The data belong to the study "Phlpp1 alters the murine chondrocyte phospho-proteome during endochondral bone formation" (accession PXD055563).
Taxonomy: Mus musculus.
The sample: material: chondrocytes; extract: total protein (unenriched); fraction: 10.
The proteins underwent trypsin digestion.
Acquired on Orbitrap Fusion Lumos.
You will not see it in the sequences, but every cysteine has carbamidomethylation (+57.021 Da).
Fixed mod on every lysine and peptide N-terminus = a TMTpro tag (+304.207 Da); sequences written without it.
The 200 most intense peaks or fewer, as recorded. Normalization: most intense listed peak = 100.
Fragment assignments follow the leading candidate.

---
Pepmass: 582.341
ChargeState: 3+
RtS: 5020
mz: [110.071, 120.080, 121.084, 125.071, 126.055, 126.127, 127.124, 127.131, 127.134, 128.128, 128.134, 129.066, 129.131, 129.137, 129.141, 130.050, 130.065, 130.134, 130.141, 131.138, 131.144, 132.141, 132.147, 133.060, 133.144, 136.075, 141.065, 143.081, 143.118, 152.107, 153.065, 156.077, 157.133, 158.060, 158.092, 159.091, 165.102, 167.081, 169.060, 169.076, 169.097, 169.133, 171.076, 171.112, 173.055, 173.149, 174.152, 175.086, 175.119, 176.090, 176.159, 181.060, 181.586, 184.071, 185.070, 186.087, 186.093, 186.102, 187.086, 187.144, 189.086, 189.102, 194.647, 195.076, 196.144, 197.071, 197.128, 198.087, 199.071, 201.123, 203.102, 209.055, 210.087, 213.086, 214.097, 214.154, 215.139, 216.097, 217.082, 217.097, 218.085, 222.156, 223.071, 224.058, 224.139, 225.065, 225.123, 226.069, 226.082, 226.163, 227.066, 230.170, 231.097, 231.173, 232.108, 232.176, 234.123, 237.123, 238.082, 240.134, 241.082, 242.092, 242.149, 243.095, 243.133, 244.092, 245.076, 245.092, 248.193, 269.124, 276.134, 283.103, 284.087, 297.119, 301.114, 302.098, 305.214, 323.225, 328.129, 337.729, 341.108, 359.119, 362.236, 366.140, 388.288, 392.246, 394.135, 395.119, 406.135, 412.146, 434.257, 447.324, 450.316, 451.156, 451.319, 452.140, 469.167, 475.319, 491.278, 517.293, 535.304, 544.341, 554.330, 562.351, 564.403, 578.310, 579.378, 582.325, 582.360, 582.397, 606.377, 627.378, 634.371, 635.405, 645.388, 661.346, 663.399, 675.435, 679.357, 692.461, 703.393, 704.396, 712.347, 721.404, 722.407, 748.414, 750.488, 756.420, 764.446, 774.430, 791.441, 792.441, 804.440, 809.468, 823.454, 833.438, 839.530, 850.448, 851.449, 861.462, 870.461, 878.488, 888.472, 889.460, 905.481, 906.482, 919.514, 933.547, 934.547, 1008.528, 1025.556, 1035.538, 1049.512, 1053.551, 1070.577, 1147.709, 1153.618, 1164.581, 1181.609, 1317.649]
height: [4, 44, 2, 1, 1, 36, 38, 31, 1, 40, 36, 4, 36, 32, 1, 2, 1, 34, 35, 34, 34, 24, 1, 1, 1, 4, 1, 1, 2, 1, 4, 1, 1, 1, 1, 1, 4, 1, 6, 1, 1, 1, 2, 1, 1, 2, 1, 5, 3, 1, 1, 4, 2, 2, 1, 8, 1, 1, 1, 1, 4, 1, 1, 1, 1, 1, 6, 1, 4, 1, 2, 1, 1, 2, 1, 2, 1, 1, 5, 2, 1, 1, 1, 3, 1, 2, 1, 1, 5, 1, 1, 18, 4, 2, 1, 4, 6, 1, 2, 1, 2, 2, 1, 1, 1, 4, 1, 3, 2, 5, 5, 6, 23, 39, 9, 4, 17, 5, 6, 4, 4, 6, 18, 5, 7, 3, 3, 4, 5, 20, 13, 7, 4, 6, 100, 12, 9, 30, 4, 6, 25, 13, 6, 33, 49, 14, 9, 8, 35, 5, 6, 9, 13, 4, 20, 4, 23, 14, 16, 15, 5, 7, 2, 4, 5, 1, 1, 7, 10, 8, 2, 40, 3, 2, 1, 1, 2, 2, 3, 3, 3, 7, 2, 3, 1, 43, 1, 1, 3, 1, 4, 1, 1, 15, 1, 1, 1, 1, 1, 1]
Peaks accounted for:
451.319  y1
564.403  y2
120.080  imm F
906.482  b6
128.128  tag reporter
792.441  b5
127.124  tag reporter
128.134  tag reporter
129.131  tag reporter
126.127  tag reporter
130.141  tag reporter
131.144  tag reporter
131.138  tag reporter
130.134  tag reporter
562.351  b3
129.137  tag reporter
127.131  tag reporter
475.319  b2
132.141  tag reporter
663.399  b4
645.388  b4-H2O
362.236  b1
305.214  whole tag
692.461  y3
1053.551  b7
675.435  y3-NH3
544.341  b3-H2O
764.446  a5
774.430  b5-H2O
447.324  a2
878.488  a6
276.134  internal FQ
226.082  internal EN-H2O
244.092  internal EN
1025.556  a7
189.086  internal ST
231.097  internal TE
635.405  a4
889.460  b6-NH3
839.530  y4
888.472  b6-H2O
121.084  imm F 13C
214.154  internal QI-CO
213.086  internal TE-H2O
171.076  internal ST-H2O
203.102  internal TE-CO
132.147  tag reporter
1181.609  b8
226.163  y1 2+
133.144  tag reporter
216.097  internal EN-CO
242.149  internal QI
201.123  internal LS
1164.581  b8-NH3
1153.618  a8
129.141  tag reporter
127.134  tag reporter
1035.538  b7-H2O
Best match: GLSTENFQIK (99%)
Molecular formula: C66[13C]14H131N15[15N]4O23
Matched intensity: 63%
Bond coverage: 9 of 9
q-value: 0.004
Protein: Tetratricopeptide repeat protein 1 (Ttc1, Q91Z38)
Residues: 263-272
Measured neutral mass: 1744.001 Da
Termini: one end was not made by the enzyme
Order taken from the database: none